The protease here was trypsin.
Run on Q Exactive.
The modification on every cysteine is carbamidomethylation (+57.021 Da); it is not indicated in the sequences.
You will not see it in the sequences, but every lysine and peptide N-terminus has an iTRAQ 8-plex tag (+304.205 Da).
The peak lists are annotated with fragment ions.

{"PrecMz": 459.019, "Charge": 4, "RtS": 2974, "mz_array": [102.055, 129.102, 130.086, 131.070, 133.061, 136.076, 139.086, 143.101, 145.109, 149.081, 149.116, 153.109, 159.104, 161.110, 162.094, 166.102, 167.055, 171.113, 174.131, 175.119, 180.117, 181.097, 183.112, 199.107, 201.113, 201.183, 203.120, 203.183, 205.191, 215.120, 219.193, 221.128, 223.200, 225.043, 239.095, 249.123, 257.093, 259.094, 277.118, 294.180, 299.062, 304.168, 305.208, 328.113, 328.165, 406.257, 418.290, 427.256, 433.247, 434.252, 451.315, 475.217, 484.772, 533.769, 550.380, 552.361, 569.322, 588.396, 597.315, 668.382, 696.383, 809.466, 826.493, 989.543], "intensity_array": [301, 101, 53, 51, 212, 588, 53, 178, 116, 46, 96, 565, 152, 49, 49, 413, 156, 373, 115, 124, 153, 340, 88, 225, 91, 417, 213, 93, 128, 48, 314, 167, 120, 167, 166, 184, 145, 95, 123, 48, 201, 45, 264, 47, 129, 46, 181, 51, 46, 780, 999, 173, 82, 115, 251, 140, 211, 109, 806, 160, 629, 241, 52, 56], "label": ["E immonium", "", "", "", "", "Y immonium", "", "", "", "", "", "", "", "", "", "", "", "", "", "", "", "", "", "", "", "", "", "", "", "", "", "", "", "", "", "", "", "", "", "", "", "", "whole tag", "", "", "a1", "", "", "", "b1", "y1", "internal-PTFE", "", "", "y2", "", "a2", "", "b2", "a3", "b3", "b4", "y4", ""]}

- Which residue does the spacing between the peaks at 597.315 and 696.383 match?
  Here the gap is 99.068, a match for valine (V) with its residue mass of 99.068.

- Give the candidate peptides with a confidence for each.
  1. EYVLPTFEVK 99%

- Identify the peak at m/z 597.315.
  Peak at m/z 597.315, assigned b2: the first 2 residues (EY), charge 1+.